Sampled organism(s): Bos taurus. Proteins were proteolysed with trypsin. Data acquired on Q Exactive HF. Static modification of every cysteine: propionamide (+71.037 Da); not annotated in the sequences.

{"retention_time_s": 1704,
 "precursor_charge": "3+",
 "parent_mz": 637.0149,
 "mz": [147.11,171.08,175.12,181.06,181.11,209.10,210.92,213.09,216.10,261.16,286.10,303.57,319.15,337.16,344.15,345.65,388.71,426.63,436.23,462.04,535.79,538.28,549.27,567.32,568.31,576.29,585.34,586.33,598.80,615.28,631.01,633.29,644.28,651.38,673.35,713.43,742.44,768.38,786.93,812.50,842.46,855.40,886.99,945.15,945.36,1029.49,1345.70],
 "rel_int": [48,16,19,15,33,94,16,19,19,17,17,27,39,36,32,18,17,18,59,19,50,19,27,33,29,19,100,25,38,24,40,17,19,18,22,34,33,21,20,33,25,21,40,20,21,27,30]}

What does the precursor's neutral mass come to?
Taking the proton mass 1.00728 off the m/z and then multiplying by 3 gives 1908.023 Da.

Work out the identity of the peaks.
y1 at 147.11, a2 at 181.11, b2 at 209.10, int PD at 213.09, y2 at 261.16, b3-H2O at 319.15, b3 at 337.16, b7^2+ at 388.71, b4 at 436.23, b10^2+ at 549.27, y10^2+ at 567.32, y5-NH3 at 568.31, y5 at 585.34, b11^2+ at 598.80, parent-H2O^3+ at 631.01, y12^2+ at 673.35, y6 at 713.43, y7 at 812.50, y15-NH3^2+ at 842.46, y12 at 1345.70

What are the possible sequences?
#1 HAQVKPDGTYVKPLNNK (prob. 99%)